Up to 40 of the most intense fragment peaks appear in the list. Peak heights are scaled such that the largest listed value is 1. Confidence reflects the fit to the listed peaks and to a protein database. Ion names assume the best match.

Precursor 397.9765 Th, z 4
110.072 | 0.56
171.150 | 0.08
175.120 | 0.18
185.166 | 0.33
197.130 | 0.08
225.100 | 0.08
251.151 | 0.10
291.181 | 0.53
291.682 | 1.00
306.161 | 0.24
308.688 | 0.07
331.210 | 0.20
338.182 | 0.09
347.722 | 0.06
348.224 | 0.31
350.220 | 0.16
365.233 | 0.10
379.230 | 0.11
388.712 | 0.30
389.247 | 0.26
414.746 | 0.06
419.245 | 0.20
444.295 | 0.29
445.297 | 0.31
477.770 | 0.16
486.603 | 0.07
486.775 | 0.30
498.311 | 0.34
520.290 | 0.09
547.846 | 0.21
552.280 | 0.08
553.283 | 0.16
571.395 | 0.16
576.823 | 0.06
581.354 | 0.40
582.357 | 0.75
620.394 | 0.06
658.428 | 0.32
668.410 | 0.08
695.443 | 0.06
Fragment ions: y1 +R (175.120); y2 +M (306.161); y3 +L (419.245); y4 +T (520.290); b6 (620.394); b7^2+ +H (379.230); b8^2+ +A (414.746); b10^2+ +SG (486.775); b10-18^2+ (477.770); b12-18^2+ (576.823); imm(H) (110.072)
Leading candidate: IGPRPVHASGPTLMR
Estimated confidence: 99%
Calculated mass: 1587.8668 Da | Precursor mass error: +6.4 ppm | Protein: DUF4139 domain-containing protein (DVU_0631, Q72EE7) | Protein positions: 283-297 | Protein's organism: Nitratidesulfovibrio vulgaris | Measured neutral mass: 1587.877 Da | Order not fixed by the main ion series: I1-V6, S9-G10
Probable second peptide in the scan: VIHLGVR [z=2] - y3 (331.210); b3 (350.220); y4 (444.295); y5 (581.354)

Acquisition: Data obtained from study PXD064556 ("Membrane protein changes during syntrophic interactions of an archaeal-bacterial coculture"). The study covers Nitratidesulfovibrio vulgaris str. Hildenborough and Methanococcus maripaludis S2. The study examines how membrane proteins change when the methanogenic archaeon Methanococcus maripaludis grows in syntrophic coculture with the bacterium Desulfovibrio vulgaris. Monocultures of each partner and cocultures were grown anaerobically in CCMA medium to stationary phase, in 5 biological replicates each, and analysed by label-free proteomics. Protein cleavage by trypsin. Instrument: Orbitrap Exploris 480 (fragmentation by HCD).